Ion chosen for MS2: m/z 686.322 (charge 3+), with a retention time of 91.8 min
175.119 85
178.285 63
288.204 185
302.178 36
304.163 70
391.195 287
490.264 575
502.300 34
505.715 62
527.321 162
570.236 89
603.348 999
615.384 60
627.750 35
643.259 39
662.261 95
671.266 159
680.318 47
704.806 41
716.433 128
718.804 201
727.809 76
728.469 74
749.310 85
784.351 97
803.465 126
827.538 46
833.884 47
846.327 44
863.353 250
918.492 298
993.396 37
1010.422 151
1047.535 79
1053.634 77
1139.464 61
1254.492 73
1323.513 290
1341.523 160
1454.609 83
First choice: MPWNGYNFEDSILVSER
ID confidence: probable
Close rivals: PMWNGYNFEDSILVSER (outside chance)
The peaks leave doubt about the order of one residue pair.
Modifications: none
Elemental formula: C92H133N23O29S
Intensity explained: 71%
Bond coverage: 11 of 16
Measured neutral mass: 2055.944 Da
Peptide ends: one end was not made by the enzyme
Order not shown by the fragments: M1-Y6
Labelled peaks for the leading candidate: 175.119 is y1; 302.178 is y5²⁺; 304.163 is y2; 391.195 is y3; 490.264 is y4; 603.348 is y5; 680.318 is precursor-H2O³⁺; 716.433 is y6; 749.310 is b6; 803.465 is y7; 846.327 is b7-NH3; 863.353 is b7; 918.492 is y8; 993.396 is b8-NH3; 1010.422 is b8; 1047.535 is y9; 1139.464 is b9; 1254.492 is b10; 1323.513 is b11-H2O; 1341.523 is b11; 1454.609 is b12

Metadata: The sample material stems from Escherichia coli. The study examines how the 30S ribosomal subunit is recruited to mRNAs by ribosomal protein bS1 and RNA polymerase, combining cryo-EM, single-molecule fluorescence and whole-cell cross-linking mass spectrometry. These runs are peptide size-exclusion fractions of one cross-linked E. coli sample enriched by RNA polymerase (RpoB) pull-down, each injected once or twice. Conditions of this sample: fraction: peptide SEC fraction 10. Digestion enzyme: trypsin. Setup: Orbitrap Fusion Lumos, HCD.